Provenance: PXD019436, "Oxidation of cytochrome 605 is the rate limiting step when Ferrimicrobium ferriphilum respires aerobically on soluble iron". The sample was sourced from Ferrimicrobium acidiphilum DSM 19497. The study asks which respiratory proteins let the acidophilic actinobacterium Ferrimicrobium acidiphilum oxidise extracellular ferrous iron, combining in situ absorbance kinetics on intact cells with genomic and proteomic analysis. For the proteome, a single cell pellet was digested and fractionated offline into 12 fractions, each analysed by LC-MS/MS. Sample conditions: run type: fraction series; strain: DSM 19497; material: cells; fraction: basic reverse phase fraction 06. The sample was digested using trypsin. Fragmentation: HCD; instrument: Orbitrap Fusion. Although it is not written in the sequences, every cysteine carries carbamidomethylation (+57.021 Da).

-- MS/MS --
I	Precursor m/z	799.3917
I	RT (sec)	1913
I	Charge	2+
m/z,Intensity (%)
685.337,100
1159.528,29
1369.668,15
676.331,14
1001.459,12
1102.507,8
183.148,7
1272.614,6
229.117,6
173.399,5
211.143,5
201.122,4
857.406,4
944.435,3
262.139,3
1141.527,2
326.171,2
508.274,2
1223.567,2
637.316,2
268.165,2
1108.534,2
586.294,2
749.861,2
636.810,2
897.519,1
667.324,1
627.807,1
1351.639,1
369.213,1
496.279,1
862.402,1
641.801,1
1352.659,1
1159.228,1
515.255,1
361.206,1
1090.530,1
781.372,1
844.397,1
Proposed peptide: VEPLGTGSGYEFVDK (0.99)
Chemical formula: C72H108N16O25; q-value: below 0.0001; Source protein: Elongation factor G (fusA2, A0A0D8FXL9); Taxon: Ferrimicrobium acidiphilum; Observed mass: 1596.769 Da; Cleavage: one end was not made by the enzyme; Stretches of unproven order: G9-Y10, D14-K15
Ions assigned: internal PL-CO (183.148), a2 (201.122), internal PL (211.143), b2 (229.117), y2 (262.139), internal PLG (268.165), b3 (326.171), y3 (361.206), internal PLGT (369.213), b5 (496.279), y4 (508.274), y12-H2O^2+ (627.807), y12^2+ (636.810), y5 (637.316), y13-H2O^2+ (676.331), y13^2+ (685.337), y14^2+ (749.861), y7 (857.406), y8 (944.435), y9 (1001.459), y10 (1102.507), y11-H2O (1141.527), y11 (1159.528), y12 (1272.614), y13-H2O (1351.639), y13 (1369.668)